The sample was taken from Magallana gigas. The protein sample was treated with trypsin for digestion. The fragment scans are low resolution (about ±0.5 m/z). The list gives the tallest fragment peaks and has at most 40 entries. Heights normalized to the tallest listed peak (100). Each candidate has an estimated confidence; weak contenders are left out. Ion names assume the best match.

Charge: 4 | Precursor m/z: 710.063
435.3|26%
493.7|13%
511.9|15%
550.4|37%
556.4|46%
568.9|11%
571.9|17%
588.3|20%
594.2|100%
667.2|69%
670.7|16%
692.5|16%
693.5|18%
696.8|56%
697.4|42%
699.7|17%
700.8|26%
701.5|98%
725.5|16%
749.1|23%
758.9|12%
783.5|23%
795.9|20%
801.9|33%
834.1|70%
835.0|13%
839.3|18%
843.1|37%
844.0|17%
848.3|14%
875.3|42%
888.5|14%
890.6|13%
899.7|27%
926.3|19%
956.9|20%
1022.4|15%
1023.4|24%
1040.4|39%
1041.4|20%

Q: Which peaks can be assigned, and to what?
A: 834.1 is b23³⁺ or b16-H2O²⁺ | 667.2 is b19³⁺ | 1040.4 is y8 | 843.1 is b16²⁺ | 801.9 is b22³⁺ | 899.7 is b17²⁺ | 435.3 is y3 | 1023.4 is b9 or y8-NH3 | 749.1 is b14²⁺ | 783.5 is b15-H2O²⁺ | 956.9 is b18²⁺ | 588.3 is b5 | 1041.4 is y8 iso1 | 926.3 is y7 | 839.3 is y6 | 1022.4 is y8-H2O | 888.5 is b24³⁺ | 890.6 is b17-H2O²⁺ | 758.9 is b21³⁺

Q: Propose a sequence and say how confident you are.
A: SRDDNQIHGDTVSASTLNSDC[Carbamidomethyl]EPYR
Certainty: firm, 99%

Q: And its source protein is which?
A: Cell cycle control protein 50A (A0A8W8N0S6), residues 137 to 161 (shared; other genes: 4).

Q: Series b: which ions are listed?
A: b5, b14, b16, b17, b18, b19, b21, b22 and b24.

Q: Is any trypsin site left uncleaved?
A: The peptide has 1, after R2.